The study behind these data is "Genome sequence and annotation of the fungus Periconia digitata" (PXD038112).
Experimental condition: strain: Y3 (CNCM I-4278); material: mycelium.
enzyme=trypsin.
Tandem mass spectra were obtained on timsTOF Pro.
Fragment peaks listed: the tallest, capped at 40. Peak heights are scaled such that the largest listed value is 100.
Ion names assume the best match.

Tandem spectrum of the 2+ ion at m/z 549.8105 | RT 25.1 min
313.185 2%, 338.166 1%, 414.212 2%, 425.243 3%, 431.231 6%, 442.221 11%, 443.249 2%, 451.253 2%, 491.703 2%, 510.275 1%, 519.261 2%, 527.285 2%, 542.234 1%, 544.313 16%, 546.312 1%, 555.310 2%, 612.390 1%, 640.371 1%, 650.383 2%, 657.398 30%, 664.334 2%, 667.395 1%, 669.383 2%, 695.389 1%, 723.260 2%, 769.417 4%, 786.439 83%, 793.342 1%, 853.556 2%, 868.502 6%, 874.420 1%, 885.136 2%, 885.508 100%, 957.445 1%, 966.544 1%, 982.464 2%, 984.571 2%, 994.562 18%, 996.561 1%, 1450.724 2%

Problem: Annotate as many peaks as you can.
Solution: 313.185: b3 | 414.212: y3-NH3 | 431.231: y3 | 442.221: b4 | 443.249: y7(2+) | 527.285: y4-NH3 | 544.313: y4 | 555.310: b5 | 640.371: y5-NH3 | 650.383: b6-H2O | 657.398: y5 | 769.417: y6-NH3 | 786.439: y6 | 885.508: y7 | 984.571: y8

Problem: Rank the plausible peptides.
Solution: NVVEILQQR
Estimated probability: 99%

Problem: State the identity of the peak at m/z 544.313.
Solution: The peak at m/z 544.313 is the ion y4, which here means the last 4 residues (LQQR), charge 1+.

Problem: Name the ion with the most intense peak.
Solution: m/z: 885.508 | Ion: y7 | Description: the last 7 residues (VEILQQR), charge 1+

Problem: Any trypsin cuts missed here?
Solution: It has none.

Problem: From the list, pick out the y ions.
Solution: y3, y4, y5, y6, y7 and y8.